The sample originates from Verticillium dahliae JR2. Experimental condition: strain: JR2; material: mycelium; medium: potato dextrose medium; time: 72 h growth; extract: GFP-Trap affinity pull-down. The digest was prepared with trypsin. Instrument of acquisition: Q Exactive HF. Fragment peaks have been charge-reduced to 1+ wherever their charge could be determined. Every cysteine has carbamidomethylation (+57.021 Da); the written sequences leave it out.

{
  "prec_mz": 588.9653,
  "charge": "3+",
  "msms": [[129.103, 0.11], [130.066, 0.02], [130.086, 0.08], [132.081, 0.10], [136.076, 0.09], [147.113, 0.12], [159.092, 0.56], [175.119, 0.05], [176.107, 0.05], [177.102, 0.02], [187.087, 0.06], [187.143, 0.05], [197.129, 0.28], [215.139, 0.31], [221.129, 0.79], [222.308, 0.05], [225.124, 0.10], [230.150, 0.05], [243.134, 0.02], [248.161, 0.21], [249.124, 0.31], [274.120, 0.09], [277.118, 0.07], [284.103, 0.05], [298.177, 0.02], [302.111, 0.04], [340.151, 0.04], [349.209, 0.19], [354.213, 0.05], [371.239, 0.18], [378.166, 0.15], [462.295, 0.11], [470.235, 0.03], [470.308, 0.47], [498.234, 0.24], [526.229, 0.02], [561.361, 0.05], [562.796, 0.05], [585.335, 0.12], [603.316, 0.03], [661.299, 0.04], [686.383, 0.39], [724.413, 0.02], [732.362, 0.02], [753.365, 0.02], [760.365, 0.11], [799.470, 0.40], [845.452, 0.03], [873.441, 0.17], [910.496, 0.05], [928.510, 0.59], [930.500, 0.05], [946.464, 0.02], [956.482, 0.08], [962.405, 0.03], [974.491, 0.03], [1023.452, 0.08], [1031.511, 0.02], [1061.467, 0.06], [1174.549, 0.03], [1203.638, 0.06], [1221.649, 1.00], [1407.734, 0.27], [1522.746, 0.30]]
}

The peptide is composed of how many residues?
A total of 14 residues.

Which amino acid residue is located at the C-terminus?
The residue is lysine (K).

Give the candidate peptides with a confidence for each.
ELDWPRDEYVLTTK (0.99)

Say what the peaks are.
129.103	y1-H2O
130.086	y1-NH3
136.076	imm Y
147.113	y1
159.092	imm W
215.139	a2
225.124	b2-H2O
230.150	y2-H2O
243.134	b2
248.161	y2
340.151	b3-H2O
349.209	y3
462.295	y4
498.234	int(PRDE)
526.229	b4-H2O
561.361	y5
562.796	y9²⁺
661.299	int(PRDEY)
753.365	y12-NH3²⁺
760.365	int(PRDEYV)
1023.452	b8-H2O
1203.638	y10-H2O
1221.649	y10
1407.734	y11
1522.746	y12

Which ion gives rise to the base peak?
The peak at m/z 1221.649 is assigned to y10, which represents the last 10 residues (PRDEYVLTTK), charge 1+.

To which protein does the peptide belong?
NADP-dependent oxidoreductase domain-containing protein (VDGE_10201, A0A366PNJ9), residues 81 to 94 (other genes whose proteins hold it: 1).